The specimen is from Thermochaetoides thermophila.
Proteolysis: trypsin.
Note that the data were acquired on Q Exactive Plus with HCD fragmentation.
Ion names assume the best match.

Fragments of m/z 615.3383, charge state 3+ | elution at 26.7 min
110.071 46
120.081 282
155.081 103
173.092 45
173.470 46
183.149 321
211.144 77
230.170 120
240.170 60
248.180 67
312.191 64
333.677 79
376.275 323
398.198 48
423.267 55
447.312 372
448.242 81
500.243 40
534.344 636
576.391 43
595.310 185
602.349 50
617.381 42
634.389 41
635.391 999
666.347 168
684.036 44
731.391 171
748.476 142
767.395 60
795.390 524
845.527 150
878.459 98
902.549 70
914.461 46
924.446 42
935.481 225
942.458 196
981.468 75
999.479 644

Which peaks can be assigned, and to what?
376.275: y1
447.312: y2
534.344: y3
635.391: y4
748.476: y5
845.527: y6
423.267: y6^2+
902.549: y7
448.242: b2
595.310: b3
666.347: b4
795.390: b5
942.458: b6
999.479: b7
617.381: y4-H2O
602.349: b4-CH4SO
731.391: b5-CH4SO
878.459: b6-CH4SO
924.446: b6-H2O
935.481: b7-CH4SO
981.468: b7-H2O
767.395: a5
914.461: a6
155.081: internal GP
183.149: internal PI-CO
211.144: internal PI
312.191: internal PIT
120.081: imm(F)
230.170: intact tag

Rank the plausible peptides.
[+229.1629]-AM[+15.9949]FAEFGPITSAK[+229.1629], 0.99

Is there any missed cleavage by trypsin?
It has none.